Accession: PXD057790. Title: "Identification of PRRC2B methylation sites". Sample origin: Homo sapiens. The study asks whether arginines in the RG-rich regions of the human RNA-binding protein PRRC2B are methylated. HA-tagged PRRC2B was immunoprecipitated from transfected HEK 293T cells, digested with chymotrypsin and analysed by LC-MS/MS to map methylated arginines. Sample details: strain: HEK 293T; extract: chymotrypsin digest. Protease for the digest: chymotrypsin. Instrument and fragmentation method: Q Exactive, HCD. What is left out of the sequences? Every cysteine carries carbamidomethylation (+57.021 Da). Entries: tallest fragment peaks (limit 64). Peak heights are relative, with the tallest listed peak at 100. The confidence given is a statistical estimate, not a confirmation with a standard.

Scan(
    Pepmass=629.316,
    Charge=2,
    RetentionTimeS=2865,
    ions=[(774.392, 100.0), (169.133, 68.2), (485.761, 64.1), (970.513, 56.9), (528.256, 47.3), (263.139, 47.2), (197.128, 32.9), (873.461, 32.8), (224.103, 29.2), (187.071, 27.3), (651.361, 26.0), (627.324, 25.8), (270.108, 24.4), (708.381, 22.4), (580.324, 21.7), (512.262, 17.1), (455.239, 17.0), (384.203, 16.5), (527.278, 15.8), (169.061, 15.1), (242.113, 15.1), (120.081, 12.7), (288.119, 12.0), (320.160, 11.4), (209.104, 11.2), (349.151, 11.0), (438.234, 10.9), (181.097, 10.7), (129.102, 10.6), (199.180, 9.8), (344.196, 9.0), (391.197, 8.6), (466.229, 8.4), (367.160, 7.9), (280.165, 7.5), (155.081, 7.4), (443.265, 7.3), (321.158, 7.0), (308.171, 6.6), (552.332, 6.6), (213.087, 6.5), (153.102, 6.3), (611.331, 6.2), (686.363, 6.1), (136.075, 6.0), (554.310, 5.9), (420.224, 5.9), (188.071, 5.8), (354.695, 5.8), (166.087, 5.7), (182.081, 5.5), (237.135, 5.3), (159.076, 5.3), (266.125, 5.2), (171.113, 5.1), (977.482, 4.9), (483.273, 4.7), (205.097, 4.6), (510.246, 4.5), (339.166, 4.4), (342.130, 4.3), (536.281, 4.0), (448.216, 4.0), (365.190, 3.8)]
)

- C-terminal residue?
  F, that is, phenylalanine.

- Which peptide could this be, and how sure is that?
  1. EGTPVFVHAGPF: 99%

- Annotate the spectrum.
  {"y7": 774.392, "int PV-CO": 169.133, "y9²⁺": 485.761, "y9": 970.513, "y5": 528.256, "y2": 263.139, "int PV": 197.128, "y8": 873.461, "b2": 187.071, "int PVFVHA": 651.361, "y6": 627.324, "b3-H2O": 270.108, "int PVFVH": 580.324, "int FVHA": 455.239, "int FVH": 384.203, "y10-H2O²⁺": 527.278, "b2-H2O": 169.061, "imm F": 120.081, "b3": 288.119, "y3": 320.160, "int HA": 209.104, "int PVF": 344.196, "y4": 391.197, "b5-H2O": 466.229, "b4-H2O": 367.160, "int GP": 155.081, "int PVFV": 443.265, "int VHA": 308.171, "y1": 166.087, "int VH": 237.135, "a2": 159.076, "int HAG": 266.125, "b10-H2O": 977.482, "int VFVH": 483.273, "y10²⁺": 536.281, "int VHAG": 365.190}

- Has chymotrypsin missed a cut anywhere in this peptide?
  1, after F6.

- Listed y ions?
  y1, y2, y3, y4, y5, y6, y7, y8, y9 and y10.

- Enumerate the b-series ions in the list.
  b2 and b3.